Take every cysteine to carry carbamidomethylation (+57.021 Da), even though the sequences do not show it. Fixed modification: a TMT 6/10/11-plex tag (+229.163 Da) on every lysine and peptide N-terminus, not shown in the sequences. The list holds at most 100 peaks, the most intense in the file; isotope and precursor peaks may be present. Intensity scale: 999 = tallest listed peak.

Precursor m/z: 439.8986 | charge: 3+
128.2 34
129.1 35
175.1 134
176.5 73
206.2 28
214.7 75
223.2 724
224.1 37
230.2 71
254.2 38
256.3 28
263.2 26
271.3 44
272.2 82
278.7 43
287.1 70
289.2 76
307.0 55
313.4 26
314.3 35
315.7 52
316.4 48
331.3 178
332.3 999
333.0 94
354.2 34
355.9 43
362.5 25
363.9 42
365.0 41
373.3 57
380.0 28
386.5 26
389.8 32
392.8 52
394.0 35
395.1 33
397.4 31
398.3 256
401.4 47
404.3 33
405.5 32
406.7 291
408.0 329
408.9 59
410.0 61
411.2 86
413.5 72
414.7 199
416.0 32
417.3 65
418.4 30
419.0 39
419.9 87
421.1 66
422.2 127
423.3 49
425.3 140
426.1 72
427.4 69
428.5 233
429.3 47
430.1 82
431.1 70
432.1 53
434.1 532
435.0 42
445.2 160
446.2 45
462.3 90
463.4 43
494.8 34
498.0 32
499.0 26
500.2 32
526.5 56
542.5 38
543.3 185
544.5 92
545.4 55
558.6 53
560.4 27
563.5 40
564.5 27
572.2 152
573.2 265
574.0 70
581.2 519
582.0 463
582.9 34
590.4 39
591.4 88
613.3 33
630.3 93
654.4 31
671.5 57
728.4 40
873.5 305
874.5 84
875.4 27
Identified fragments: y1 175.1 | y4 560.4 | b3 573.2 | b4 630.3 | b8++ 572.2 | a2 417.3 | y3++ or b2++ 223.2 | y2 or b1 331.3 | y3 or b2 445.2 | y7 or b6 873.5 | prec-H2O+++ 434.1 | b3 iso1 574.0
Rank 1: TNQGQDNRR
Posterior probability: 99%
Modifications: only the fixed ones
Theoretical neutral mass: 1316.6748 Da
Bond coverage: 4 of 8
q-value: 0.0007
Protein match: Endosome/lysosome-associated apoptosis and autophagy regulator family member 2 (ELAPOR2, A8MWY0)
Protein positions: 572-580
Precursor neutral mass: 1316.674 Da
Residues the ladder does not order: T1-Q3, D6-R8

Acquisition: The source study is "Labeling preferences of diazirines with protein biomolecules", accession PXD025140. In terms of species, the sample is from Homo sapiens. Recorded for this sample: strain: SK-N-SH; material: cells; extract: streptavidin enrichment of probe-labelled proteins, tryptic peptides; fraction: fraction 1. The protease used was trypsin. Measured on Orbitrap Fusion (CID). Low-resolution MS/MS; allow 0.5 m/z on fragment masses.